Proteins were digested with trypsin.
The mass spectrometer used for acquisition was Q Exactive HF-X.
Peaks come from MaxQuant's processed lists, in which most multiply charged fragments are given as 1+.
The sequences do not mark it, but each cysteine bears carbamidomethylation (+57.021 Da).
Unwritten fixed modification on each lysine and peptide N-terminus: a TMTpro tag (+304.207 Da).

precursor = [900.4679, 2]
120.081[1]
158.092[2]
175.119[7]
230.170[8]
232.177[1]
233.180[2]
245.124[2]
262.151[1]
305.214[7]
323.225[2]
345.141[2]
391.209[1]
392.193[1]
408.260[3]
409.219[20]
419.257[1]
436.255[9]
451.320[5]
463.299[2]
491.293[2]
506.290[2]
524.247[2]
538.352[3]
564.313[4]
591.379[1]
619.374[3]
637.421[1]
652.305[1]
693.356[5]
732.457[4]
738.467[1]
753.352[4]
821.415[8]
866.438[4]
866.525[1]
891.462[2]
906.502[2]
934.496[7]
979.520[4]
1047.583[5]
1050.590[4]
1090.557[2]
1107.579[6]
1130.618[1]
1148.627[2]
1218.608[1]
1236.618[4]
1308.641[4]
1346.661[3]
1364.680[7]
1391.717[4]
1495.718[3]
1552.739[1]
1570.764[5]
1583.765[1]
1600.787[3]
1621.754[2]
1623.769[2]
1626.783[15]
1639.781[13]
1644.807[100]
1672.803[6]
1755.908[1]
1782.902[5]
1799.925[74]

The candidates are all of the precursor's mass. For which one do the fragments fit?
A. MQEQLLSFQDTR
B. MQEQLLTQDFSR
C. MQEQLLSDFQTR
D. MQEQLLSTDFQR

Option B, MQEQLLTQDFSR.

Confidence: firm, 99%
Matched peaks:
  175.12 y1
  262.15 y2
  409.22 y3
  524.25 y4
  652.31 y5
  753.35 y6
  866.44 y7
  979.52 y8
  1107.58 y9
  1236.62 y10
  1364.68 y11
  436.26 b1
  564.31 b2
  693.36 b3
  821.42 b4
  934.50 b5
  1047.58 b6
  1148.63 b7
  1391.72 b9
  158.09 y1-NH3
  245.12 y2-NH3
  391.21 y3-H2O
  392.19 y3-NH3
  1090.56 y9-NH3
  1218.61 y10-H2O
  1346.66 y11-H2O
  1130.62 b7-H2O
  408.26 a1
  906.50 a5
  891.46 precursor-H2O++
  1799.93 precursor
  345.14 internal TQD
  120.08 F immonium
  305.21 intact tag